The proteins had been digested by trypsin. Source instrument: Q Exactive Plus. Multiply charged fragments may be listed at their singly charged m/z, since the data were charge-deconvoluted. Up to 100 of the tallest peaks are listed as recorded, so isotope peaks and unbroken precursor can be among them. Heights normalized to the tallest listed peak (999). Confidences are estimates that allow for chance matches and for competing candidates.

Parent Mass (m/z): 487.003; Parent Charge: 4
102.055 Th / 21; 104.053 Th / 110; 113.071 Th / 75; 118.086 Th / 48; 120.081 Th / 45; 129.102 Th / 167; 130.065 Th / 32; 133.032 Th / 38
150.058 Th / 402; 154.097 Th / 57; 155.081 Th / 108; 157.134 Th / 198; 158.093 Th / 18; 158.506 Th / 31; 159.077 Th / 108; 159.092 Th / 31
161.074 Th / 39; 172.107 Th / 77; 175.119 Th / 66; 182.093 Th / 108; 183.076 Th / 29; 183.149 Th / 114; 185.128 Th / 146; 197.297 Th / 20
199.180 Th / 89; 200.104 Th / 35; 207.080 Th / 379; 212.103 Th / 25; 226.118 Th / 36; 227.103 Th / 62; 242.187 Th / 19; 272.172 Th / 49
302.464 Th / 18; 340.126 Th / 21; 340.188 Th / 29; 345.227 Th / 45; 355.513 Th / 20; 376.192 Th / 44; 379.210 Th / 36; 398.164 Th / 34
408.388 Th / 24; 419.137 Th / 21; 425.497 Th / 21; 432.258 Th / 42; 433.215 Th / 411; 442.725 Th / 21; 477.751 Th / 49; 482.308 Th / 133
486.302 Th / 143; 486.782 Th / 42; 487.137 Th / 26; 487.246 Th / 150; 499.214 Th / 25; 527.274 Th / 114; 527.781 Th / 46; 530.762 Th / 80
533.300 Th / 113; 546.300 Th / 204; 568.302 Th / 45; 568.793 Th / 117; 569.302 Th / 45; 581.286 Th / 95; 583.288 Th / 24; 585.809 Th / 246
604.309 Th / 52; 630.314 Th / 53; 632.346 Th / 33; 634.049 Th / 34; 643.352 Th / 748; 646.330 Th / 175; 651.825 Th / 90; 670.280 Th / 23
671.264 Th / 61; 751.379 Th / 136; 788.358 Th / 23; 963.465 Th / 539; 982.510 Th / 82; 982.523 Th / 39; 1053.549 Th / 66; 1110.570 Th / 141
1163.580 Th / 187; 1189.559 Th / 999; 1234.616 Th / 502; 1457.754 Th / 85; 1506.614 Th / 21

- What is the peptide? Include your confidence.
  NRITHEPDPEIPLGSNR (almost certain, 99%)

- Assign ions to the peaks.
  175.119 [y1], 376.192 [y3], 433.215 [y4], 546.300 [y5], 643.352 [y6], 982.523 [y9], 751.379 [b6], 963.465 [b8], 530.762 [b9²⁺], 1189.559 [b10], 651.825 [b11²⁺], 158.093 [y1-NH3], 340.188 [internal PEI], 102.055 [immonium E]

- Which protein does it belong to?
  Inner membrane protein YagU (yagU, P0AAA2), residues 188 to 204.

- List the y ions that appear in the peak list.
  y1, y3, y4, y5, y6 and y9.

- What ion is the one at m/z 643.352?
  m/z 643.352 represents y6, namely the last 6 residues (PLGSNR), charge 1+.

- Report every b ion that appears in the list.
  b6, b8, b9, b10 and b11.